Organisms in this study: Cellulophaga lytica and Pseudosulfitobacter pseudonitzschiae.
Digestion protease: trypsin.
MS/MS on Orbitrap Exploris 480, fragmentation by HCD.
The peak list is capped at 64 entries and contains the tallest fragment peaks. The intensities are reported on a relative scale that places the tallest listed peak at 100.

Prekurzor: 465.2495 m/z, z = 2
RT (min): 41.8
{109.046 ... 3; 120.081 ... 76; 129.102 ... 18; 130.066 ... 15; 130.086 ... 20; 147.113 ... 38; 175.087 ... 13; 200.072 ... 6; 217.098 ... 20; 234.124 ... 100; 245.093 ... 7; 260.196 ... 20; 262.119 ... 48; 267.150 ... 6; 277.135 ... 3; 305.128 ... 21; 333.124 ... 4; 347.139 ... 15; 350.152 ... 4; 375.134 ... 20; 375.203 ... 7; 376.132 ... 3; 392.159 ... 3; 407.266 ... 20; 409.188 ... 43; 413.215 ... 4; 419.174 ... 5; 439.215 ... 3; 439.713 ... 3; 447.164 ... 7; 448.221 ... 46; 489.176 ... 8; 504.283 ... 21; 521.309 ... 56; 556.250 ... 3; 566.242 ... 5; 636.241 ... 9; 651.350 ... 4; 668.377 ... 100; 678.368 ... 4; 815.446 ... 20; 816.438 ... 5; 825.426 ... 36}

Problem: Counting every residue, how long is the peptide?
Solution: It has 7 residues.

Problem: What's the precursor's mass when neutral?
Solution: The value is 928.484 Da, the product of (m/z − 1.00728) and 2.

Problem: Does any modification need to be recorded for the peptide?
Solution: None to report.

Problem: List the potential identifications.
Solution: {"NFFNFLK": "secure"}

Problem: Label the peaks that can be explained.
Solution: 234.124 (a2); 668.377 (y5); 120.081 (F immonium); 521.309 (y4); 262.119 (b2); 409.188 (b3); 147.113 (y1); 504.283 (y4-NH3); 130.086 (y1-NH3); 260.196 (y2); 407.266 (y3); 815.446 (y6); 129.102 (y1-H2O); 245.093 (b2-NH3); 375.203 (int NFL); 651.350 (y5-NH3); 392.159 (b3-NH3)